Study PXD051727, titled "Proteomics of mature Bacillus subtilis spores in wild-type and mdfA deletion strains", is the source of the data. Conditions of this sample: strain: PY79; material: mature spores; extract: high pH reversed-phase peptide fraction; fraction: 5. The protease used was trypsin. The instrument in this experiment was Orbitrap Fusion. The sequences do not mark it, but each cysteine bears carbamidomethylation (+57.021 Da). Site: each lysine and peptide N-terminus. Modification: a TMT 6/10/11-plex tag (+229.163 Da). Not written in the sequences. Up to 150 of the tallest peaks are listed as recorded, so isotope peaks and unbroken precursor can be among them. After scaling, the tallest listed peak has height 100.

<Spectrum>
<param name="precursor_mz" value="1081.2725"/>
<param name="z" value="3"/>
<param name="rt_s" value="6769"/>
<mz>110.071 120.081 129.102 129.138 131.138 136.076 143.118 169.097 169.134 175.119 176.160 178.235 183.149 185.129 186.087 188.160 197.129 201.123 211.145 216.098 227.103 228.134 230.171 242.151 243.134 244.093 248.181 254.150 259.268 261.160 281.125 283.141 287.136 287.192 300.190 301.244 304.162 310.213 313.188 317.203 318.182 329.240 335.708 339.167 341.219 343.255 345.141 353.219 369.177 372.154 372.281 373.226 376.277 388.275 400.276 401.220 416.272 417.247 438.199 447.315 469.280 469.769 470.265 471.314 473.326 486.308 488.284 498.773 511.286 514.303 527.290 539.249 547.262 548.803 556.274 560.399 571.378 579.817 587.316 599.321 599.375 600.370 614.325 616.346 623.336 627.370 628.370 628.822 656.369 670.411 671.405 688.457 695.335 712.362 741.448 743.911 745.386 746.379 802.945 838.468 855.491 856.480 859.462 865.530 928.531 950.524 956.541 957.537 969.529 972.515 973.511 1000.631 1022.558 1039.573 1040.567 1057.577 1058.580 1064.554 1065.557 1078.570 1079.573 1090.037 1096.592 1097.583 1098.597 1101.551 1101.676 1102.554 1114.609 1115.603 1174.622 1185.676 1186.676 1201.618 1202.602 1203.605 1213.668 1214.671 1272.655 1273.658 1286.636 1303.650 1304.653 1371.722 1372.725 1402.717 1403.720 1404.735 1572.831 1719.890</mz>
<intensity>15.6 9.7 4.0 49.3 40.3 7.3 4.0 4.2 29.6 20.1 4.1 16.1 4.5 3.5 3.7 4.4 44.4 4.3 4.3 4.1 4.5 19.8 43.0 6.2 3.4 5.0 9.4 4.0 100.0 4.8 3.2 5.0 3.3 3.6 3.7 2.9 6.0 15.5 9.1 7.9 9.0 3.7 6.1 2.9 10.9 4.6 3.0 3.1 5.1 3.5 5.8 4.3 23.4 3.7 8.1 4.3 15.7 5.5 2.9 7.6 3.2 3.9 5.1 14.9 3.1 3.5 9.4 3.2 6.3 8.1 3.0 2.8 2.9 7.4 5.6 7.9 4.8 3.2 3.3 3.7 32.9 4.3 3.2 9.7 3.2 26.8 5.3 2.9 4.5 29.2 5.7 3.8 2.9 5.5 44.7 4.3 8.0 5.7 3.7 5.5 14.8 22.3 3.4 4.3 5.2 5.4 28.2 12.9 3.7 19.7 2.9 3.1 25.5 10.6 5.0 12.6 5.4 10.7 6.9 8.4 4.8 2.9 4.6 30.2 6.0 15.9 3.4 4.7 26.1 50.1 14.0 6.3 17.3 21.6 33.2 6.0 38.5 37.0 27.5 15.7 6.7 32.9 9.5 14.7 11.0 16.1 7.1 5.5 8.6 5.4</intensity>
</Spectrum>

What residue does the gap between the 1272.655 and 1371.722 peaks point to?
The distance between the peaks is 99.067, which fits the residue mass of valine (V), 99.068.

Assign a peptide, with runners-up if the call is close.
  SVPNPPENHAVILVDDTLTALQQLAK - 90%

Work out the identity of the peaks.
376.277,y1
447.315,y2
560.399,y3
688.457,y4
1000.631,y7
1101.676,y8
317.203,b1
416.272,b2
627.370,b4
950.524,b7
1064.554,b8
1201.618,b9
1272.655,b10
1371.722,b11
1213.668,b21++
599.375,y9-NH3++
388.275,a2
110.071,immonium H
230.171,whole tag
129.138,reporter
131.138,reporter
628.370,b4 iso1
1065.557,b8 iso1
1273.658,b10 iso1
1372.725,b11 iso1

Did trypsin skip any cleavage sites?
Missed sites: 0.

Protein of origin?
UDP-N-acetylmuramoyl-tripeptide--D-alanyl-D-alanine ligase (murF, P96613), residues 73 to 98.

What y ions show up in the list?
y1, y2, y3, y4, y7 and y8.

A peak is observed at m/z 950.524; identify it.
The signal at m/z 950.524 is annotated b7: the first 7 residues (SVPNPPE), charge 1+.